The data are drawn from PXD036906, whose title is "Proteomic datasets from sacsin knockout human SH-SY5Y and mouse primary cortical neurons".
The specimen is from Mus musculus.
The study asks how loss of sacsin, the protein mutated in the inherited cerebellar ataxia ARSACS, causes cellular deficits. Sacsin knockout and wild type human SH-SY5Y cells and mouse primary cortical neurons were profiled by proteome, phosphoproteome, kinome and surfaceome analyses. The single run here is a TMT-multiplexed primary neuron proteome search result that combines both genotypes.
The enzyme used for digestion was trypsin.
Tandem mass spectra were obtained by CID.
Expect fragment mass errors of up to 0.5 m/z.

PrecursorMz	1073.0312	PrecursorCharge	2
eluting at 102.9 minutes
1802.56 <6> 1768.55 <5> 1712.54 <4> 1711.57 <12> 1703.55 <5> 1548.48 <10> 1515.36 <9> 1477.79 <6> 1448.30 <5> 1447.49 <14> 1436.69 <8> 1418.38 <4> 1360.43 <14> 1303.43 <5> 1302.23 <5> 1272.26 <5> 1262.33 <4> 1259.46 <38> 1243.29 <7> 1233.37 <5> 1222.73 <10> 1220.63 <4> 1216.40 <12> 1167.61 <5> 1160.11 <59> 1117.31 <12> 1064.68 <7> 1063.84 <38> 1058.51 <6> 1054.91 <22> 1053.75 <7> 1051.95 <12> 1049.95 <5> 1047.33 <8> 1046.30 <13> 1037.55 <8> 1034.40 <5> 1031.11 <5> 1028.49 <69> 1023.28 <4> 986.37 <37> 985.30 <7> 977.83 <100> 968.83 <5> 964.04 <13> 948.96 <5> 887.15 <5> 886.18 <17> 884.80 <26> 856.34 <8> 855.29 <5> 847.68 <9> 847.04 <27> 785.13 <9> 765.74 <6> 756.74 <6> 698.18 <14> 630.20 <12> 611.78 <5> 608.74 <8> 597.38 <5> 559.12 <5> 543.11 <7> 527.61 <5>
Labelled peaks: 698.18 [y6], 785.13 [y7 +S], 886.18 [y8 +T], 985.30 [y9 +V], 1418.38 [y12 +C[Carbamidomethyl]C[Carbamidomethyl]I], 1515.36 [y13 +P], 1703.55 [y15 +TS], 1802.56 [y16 +V], 543.11 [b3 +[TMT6plex]-LVT], 630.20 [b4 +S], 1160.11 [b8], 1259.46 [b9 +V], 1360.43 [b10 +T], 1447.49 [b11 +S], 1548.48 [b12 +T], 1711.57 [b13 +Y], 1768.55 [b14 +G], 1063.84 [precursor-H2O^2], 1448.30 [b11 M+1], 1712.54 [b13 M+1]
Likeliest peptide: [TMT6plex]-LVTSPC[Carbamidomethyl]C[Carbamidomethyl]IVTSTYGWTA
Confidence: 0.99
Modified residues: a TMT 6/10/11-plex tag on the N-terminus, carbamidomethylation on C6 and carbamidomethylation on C7
Formula: C92[13C]4H150N21[15N]O29S2
Calculated monoisotopic mass: 2144.0485 Da
Precursor mass error: -0.3 ppm
Intensity explained: 35%
Bonds covered: 12 of 16
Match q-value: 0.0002
Protein match: Heat shock protein HSP 90-alpha (Hsp90aa1, P07901)
Residues: 593-609
Cleavage: one end was not made by the enzyme